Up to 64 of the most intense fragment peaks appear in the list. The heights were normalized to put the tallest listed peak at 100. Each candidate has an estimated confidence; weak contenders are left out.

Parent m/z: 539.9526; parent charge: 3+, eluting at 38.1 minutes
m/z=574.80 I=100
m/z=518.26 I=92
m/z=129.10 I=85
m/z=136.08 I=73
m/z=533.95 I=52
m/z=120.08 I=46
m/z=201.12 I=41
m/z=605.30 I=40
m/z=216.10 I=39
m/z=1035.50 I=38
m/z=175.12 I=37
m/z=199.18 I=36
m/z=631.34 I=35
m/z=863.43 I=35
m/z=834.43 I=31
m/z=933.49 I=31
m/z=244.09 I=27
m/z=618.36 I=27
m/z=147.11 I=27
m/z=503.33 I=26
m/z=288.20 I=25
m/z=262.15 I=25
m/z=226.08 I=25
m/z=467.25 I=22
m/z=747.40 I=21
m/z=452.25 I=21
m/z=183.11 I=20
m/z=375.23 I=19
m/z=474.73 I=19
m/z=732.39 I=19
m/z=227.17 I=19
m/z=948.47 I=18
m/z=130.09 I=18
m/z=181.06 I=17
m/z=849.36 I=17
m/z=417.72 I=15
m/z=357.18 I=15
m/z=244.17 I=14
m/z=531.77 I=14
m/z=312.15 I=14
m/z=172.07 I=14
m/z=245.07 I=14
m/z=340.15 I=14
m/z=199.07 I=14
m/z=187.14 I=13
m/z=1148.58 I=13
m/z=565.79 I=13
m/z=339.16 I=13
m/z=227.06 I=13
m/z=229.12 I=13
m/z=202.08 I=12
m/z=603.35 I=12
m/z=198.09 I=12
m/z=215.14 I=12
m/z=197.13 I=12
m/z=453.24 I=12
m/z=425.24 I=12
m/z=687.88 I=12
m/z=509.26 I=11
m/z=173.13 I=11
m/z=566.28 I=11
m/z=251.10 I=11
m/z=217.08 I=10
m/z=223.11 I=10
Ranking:
* QDIILSNSEDKSIR - 99%
Mods: none
Monoisotopic mass: 1616.8370 Da
Precursor error: -0.6 ppm
Bond coverage: 12 of 13
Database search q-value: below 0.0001
Observed mass: 1616.836 Da
Order not shown by the fragments: Q1-D2
Peak identities:
173.13	int LS-CO
175.12	y1
183.11	int LS-H2O
199.07	int SE-H2O
199.18	int II-CO
201.12	int LS
202.08	int SN
216.10	a2
217.08	int SE
226.08	b2-H2O
227.06	b2-NH3
227.17	int II
229.12	int DI
244.09	b2
288.20	y2
339.16	b3-H2O
340.15	b3-NH3
357.18	b3
375.23	y3
417.72	y7++
452.25	b4-H2O
453.24	b4-NH3
503.33	y4
509.26	y9-H2O++
518.26	y9++
533.95	precursor-H2O+++
565.79	y10-H2O++
566.28	y10-NH3++
574.80	y10++
618.36	y5
631.34	y11++
687.88	y12++
747.40	y6
834.43	y7
948.47	y8
1035.50	y9

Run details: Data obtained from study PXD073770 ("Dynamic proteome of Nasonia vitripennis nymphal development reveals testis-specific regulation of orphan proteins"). The sample was prepared from Nasonia vitripennis. The digest was prepared with trypsin. MS/MS acquired on Q Exactive HF.